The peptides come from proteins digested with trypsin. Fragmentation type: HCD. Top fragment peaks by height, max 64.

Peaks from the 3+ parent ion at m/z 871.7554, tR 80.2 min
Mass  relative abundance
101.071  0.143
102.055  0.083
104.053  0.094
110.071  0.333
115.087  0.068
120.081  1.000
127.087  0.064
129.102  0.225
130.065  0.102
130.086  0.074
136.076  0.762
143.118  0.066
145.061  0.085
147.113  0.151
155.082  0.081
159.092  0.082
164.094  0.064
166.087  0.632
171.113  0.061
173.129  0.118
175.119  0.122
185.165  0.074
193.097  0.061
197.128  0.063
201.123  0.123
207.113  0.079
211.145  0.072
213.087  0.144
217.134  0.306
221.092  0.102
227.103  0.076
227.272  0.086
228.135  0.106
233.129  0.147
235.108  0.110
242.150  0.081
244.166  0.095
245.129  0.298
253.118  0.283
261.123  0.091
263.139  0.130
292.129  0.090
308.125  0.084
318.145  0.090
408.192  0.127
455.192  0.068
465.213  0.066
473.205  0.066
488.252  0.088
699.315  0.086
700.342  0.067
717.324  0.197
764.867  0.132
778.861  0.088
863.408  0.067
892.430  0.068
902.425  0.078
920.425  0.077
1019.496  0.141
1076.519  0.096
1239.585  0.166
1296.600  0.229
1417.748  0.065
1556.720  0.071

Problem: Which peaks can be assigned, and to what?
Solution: 101.071: imm(Q), 110.071: imm(H), 120.081: imm(F), 127.087: internal GP-28, 136.076: imm(Y), 143.118: internal LG-28, 145.061: internal GS, 155.082: internal GP, 166.087: y1, 171.113: internal LG, 193.097: internal YG-28, 211.145: internal LP, 217.134: internal PF-28, 221.092: internal YG, 228.135: internal VQ, 233.129: internal PY-28, 235.108: y2-18, 242.150: internal QL, 245.129: internal PF, 253.118: y2, 261.123: internal PY, 263.139: internal YV, 292.129: b3, 308.125: internal YGS, 318.145: internal YGP, 408.192: internal PFY, 455.192: y4-18, 465.213: internal PFYG, 473.205: y4, 488.252: b5-18, 699.315: y6-18, 700.342: b7, 717.324: y6, 778.861: b15(2+), 863.408: b8, 892.430: b17(2+), 902.425: b9-18, 920.425: b9, 1019.496: b10, 1076.519: b11, 1239.585: b12, 1296.600: b13, 1556.720: b15

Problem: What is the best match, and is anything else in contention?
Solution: FGSTLGHYGVGYGPYVQLPFYGSF
Confidence: 0.99

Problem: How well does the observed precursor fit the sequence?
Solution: Theory gives m/z 871.7531; the error is then +2.6 ppm.